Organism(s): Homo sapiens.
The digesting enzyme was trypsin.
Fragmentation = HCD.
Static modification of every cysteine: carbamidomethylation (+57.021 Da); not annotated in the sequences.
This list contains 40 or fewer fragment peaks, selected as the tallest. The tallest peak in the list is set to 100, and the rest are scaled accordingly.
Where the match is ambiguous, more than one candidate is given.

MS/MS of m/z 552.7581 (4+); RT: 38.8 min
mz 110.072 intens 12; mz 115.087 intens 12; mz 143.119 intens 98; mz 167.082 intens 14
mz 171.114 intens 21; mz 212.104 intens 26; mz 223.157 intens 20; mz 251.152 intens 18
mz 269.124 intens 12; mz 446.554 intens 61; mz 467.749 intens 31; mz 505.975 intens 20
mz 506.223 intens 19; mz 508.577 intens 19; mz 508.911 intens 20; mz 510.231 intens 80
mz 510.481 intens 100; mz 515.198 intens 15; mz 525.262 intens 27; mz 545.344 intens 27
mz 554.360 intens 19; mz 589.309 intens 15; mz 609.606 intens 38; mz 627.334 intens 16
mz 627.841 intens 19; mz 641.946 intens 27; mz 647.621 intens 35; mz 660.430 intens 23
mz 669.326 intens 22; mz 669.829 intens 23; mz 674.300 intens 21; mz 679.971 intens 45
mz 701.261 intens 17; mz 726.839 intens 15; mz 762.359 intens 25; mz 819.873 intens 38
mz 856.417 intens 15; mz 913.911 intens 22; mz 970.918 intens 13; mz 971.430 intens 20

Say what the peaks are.
  467.749 y8^2+
  525.262 y9^2+
  589.309 y10^2+
  669.326 y11^2+
  446.554 y11^3+
  726.839 y12^2+
  762.359 y13^2+
  508.577 y13^3+
  819.873 y14^2+
  913.911 y16^2+
  609.606 y16^3+
  970.918 y17^2+
  647.621 y17^3+
  679.971 y18^3+
  510.231 y18^4+
  171.114 b2
  143.119 a2
  212.104 internal PN
  269.124 internal PNG
  515.198 internal PNGMD
  508.911 y13^3+ 13C
  510.481 y18^4+ 13C
  669.829 y11^2+ 13C

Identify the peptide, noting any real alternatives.
  GLPNGMDADCKDFNRTPGSR, probability 99%